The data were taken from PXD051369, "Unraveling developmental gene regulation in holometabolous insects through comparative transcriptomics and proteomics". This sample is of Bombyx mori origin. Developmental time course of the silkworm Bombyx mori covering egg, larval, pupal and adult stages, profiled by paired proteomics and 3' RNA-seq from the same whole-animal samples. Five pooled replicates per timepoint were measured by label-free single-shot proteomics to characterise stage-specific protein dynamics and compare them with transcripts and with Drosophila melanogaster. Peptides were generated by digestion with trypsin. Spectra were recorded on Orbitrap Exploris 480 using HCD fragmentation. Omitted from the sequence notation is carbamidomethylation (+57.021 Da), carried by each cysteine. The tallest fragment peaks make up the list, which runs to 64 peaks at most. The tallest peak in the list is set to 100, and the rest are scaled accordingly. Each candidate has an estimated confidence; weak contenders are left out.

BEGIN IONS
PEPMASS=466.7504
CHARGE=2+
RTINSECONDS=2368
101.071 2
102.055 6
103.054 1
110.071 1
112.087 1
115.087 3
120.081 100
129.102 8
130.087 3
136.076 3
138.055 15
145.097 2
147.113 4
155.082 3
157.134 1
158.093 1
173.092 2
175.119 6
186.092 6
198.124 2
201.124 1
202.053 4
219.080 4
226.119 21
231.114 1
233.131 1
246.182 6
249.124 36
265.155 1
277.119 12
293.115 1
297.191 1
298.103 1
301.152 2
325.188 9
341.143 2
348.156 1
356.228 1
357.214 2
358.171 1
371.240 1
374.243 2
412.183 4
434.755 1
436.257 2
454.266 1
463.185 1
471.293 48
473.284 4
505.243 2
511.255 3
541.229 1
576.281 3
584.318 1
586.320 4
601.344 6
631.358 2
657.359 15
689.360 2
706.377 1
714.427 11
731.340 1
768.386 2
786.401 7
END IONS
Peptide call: AM[Oxidation]LQANIR, 0.90
Mods: oxidation on M2; Chemical formula: C38H69N13O12S; Error: -5.0 ppm; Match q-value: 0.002; Protein match: Clathrin heavy chain (100233163, B7XFU6); Organism: Bombyx mori; Residues whose order the peaks leave open: A1-M2, A5-I7
Peak labels:
175.119  y1
473.284  y4
601.344  y5
714.427  y6
219.080  b2
158.093  y1-NH3
584.318  y5-NH3
155.082  b2-CH4SO
434.755  precursor-CH4SO^2
101.071  imm(Q)
112.087  imm(R-NH3)